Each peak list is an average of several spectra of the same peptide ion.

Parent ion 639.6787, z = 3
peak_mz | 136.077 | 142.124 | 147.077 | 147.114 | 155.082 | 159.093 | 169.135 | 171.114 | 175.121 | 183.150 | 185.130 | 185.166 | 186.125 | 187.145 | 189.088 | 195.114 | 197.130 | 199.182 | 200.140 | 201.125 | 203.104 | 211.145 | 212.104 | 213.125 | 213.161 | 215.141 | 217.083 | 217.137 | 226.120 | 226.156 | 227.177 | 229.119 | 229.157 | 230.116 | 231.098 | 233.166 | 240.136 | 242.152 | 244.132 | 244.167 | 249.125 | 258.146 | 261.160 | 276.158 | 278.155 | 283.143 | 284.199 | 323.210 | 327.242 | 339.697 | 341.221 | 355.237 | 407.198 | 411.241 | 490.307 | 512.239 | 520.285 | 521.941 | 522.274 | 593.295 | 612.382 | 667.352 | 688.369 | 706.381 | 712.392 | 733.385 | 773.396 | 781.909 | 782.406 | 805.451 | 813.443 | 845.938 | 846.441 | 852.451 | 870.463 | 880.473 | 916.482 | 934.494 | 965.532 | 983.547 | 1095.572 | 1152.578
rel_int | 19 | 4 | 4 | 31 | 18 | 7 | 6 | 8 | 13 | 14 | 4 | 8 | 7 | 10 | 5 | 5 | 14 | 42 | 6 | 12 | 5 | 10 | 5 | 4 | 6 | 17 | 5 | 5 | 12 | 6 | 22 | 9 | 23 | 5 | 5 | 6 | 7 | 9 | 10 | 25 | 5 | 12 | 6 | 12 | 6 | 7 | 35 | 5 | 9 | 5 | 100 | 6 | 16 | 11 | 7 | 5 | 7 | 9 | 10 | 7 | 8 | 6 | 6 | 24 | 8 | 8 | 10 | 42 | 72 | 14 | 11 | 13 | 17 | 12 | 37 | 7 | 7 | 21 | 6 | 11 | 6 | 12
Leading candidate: SEKTFLVEIGTEELPPK (confidence 99%)
Formula: C87H141N19O29
Calculated mass: 1916.0143 Da
Share of listed intensity explained: 34%
Bonds covered: 11 of 16
Annotation: y(1) (147.114), y(3)^2 (171.114), a(2) (189.088), b(2) (217.083), y(2)-H2O (226.156), y(2) (244.167), y(3)-H2O (323.210), y(3) (341.221), internal KTFL (490.307), b(5) (593.295), b(6)-H2O (688.369), b(6) (706.381), y(6) (712.392), b(7) (805.451), y(7) (813.443), y(8)-H2O (852.451), y(8) (870.463), b(8)-H2O (916.482), b(8) (934.494), y(9)-H2O (965.532), y(9) (983.547), y(10)-NH3 (1095.572)

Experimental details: The sample originates from Escherichia coli. Which fragmentation method? HCD.